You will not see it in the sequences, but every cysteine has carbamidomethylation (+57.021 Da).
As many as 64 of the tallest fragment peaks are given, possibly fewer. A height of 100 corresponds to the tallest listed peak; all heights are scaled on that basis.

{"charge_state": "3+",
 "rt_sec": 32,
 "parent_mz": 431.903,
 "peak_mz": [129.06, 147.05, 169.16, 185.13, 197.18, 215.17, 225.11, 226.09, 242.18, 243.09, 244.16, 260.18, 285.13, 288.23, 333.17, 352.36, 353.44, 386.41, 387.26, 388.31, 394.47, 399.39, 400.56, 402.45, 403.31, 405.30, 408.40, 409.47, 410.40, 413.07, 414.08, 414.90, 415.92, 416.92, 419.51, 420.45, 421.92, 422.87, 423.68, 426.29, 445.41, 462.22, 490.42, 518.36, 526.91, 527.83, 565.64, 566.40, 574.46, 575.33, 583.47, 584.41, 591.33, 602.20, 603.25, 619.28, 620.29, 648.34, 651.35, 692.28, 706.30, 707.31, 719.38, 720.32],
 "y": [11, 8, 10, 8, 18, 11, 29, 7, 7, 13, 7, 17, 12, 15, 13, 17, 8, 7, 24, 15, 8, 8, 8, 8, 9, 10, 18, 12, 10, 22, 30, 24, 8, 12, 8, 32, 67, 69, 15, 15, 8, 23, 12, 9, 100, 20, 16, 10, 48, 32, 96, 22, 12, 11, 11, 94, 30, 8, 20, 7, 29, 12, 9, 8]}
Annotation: y9++ = 526.91, y10++ = 583.47, b10++ = 574.46, b3-H2O = 387.26, y4 = 462.22, y6++ = 352.36, y5++ = 288.23, y3 = 333.17, b5 = 591.33, b7++ = 416.92, y1-H2O = 129.06, b3 = 405.30, b6 = 719.38, y1 = 147.05, y8++ = 445.41, b2 = 242.18
ID: KIYADKLEADK, probability 0.99
Modified residues: none
Molecular formula: C58H96N14O19
Matched intensity: 32%
Backbone bonds with an ion: 8 of 10
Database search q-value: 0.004
Neutral mass: 1292.687 Da
Stretches of unproven order: A4-D5, A9-D10

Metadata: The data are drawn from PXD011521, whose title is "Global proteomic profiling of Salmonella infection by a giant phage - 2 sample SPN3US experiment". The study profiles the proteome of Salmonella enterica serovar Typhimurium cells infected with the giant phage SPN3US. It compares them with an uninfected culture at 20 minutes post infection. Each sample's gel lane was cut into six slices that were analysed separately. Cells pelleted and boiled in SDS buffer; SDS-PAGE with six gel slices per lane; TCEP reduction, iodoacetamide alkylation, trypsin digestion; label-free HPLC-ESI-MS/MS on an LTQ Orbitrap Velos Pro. The protease used was trypsin. The instrument used was LTQ Orbitrap Velos. Fragments were measured at unit resolution, so match them within 0.5 m/z.